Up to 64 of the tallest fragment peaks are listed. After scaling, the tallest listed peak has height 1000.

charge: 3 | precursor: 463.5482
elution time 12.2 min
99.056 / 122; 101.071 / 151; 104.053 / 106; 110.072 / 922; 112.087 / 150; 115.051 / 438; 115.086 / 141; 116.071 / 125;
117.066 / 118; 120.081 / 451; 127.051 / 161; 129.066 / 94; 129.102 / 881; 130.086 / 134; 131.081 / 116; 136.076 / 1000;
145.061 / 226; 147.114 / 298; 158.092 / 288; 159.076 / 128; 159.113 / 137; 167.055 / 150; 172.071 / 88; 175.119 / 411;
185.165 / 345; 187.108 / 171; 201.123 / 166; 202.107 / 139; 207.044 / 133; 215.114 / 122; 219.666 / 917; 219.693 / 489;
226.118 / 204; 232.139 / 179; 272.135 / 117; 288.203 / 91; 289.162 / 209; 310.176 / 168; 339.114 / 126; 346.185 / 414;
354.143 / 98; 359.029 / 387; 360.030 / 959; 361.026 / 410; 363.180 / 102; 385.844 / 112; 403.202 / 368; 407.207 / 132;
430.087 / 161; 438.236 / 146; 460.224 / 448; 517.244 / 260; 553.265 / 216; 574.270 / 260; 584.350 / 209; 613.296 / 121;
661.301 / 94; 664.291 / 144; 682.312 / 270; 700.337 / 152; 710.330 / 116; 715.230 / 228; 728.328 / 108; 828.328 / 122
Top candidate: YSRFSSSGGGGGGGR
Match probability: 0.99
PTMs: none; Calculated monoisotopic mass: 1387.6229 Da; Precursor mass error: -0.1 ppm; Explained intensity: 34%; Cleavages seen: 11 of 14; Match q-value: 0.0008; Protein: Keratin, type I cytoskeletal 9 (KRT9, P35527); Taxon: Homo sapiens; Termini: one end was not made by the enzyme; Order not fixed by the main ion series: S2-R3, F4-S6
Annotated peaks:
175.12  y1 +R
232.14  y2 +G
289.16  y3 +G
346.19  y4 +G
403.20  y5 +G
202.11  y5²⁺
460.22  y6 +G
517.24  y7 +G
574.27  y8 +G
661.30  y9 +S
613.30  y14²⁺
407.21  b3 +YSR
728.33  b6 +FSS
158.09  y1-NH3
215.11  y2-NH3
272.14  y3-NH3
710.33  b6-H2O
700.34  a6
172.07  int(GGG)
112.09  immonium R-NH3
120.08  immonium F
136.08  immonium Y

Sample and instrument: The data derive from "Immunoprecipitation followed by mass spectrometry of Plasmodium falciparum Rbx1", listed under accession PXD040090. The sample derives from Plasmodium falciparum 3D7. Parasite lysates (NP-40) immunoprecipitated with Myc-Trap beads; eluates stacked on SDS-PAGE, in-gel trypsin digestion; LC-MS/MS on Q Exactive HF with HCD fragmentation. Experimental condition: treatment: Myc-Trap immunoprecipitation; extract: anti-Myc immunoprecipitate eluate. Proteolysis was carried out with trypsin. Acquisition details: instrument Q Exactive HF, fragmentation HCD.